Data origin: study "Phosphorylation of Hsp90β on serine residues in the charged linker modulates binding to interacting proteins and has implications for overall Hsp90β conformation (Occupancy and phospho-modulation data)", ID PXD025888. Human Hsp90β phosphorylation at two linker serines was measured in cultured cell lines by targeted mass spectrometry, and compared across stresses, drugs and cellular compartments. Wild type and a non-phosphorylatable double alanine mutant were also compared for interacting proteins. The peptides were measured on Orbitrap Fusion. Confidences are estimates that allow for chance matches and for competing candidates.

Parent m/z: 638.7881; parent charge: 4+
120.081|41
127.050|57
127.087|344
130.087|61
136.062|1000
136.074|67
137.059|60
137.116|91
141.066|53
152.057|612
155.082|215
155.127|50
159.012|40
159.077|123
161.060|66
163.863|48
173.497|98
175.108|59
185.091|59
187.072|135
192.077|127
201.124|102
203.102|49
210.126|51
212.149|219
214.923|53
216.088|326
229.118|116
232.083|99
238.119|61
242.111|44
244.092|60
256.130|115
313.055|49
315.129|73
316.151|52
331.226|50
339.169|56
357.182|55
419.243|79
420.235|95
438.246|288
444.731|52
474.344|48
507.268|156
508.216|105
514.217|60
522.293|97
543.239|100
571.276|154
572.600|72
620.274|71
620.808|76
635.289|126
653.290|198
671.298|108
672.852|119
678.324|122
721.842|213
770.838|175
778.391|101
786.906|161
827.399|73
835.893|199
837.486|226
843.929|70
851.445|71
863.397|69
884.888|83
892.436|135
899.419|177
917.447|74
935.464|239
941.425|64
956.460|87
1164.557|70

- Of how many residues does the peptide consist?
  It contains 24 residues.

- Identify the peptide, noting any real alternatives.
  GPTTGEGALDLSDVHS(+79.97)PPK(+8.01)S(+79.97)PEGK(+8.01)
Estimated probability: 99%

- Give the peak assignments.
  155.127 (y1), 212.149 (y2), 438.246 (y4), 935.464 (y8), 620.274 (y10++), 770.838 (y13++), 514.217 (y13+++), 884.888 (y15++), 941.425 (y16++), 155.082 (b2), 256.130 (b3), 357.182 (b4), 543.239 (b6), 671.298 (b8), 899.419 (b10), 137.116 (y1-H2O), 420.235 (y4-H2O), 507.268 (y5-H3PO4), 837.486 (y8-H3PO4), 917.447 (y8-H2O), 419.243 (y8-H3PO4++), 571.276 (y10-H3PO4++), 620.808 (y11-H3PO4++), 678.324 (y12-H3PO4++), 721.842 (y13-H3PO4++), 778.391 (y14-H3PO4++), 835.893 (y15-H3PO4++), 892.436 (y16-H3PO4++), 956.460 (y18-H3PO4++), 238.119 (b3-H2O), 339.169 (b4-H2O), 653.290 (b8-H2O), 127.087 (a2), 141.066 (int. TG-H2O), 159.077 (int. TG), 175.108 (int. TT-CO), 185.091 (int. TT-H2O), 187.072 (int. GE), 201.124 (int. LS), 203.102 (int. TT), 229.118 (int. LD), 244.092 (int. GEG), 315.129 (int. GEGA), 316.151 (int. DLS), 331.226 (int. PPK(+8.01))